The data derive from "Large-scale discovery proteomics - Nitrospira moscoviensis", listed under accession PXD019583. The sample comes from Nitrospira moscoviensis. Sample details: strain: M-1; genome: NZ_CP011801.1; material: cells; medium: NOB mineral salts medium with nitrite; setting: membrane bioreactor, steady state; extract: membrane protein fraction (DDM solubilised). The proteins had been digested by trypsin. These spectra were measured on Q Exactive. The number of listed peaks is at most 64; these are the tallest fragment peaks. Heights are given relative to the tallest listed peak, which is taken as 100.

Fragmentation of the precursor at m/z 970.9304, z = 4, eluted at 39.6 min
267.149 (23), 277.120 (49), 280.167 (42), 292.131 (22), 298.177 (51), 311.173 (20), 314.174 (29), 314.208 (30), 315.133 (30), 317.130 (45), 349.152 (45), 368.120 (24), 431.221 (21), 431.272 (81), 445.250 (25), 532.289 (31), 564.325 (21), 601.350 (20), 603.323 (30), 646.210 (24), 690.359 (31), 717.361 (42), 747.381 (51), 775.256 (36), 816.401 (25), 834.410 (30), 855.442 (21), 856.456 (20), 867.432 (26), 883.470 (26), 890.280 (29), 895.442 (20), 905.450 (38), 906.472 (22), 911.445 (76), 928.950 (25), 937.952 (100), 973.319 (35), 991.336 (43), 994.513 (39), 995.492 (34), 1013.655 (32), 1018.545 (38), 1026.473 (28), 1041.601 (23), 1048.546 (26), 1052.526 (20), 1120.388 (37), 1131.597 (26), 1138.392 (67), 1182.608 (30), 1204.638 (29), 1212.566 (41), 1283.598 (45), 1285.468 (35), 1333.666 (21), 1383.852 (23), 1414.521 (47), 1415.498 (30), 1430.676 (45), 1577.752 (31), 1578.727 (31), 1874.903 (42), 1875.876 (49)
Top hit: DHDYDEDTFFEMGQYIPTVFFAWDGHNGDAGRK, good
Mods: none
Formula: C175H234N44O56S
Calculated monoisotopic mass: 3879.6536 Da
Error: +10.0 ppm
Matched intensity: 56%
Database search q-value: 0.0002
Species: Nitrospira moscoviensis
Peak annotations:
y17++	937.952
y4	431.272
y9	911.445
b9	1138.392
internal PTV	298.177
internal FE	277.120
b11	1414.521
internal GQY	349.152
y12	1283.598
internal MGQ	317.130
y13	1430.676
b8	991.336
y17	1874.903
internal PTV-H2O	280.167
y7	717.361
y11	1212.566
b9-H2O	1120.388
b6	775.256
b10	1285.468
b8-H2O	973.319
y14	1577.752
y6	603.323
b7	890.280
y10	1026.473
y17-H2O++	928.950
internal PTVF	445.250
b3	368.120
b5	646.210
internal QY	292.131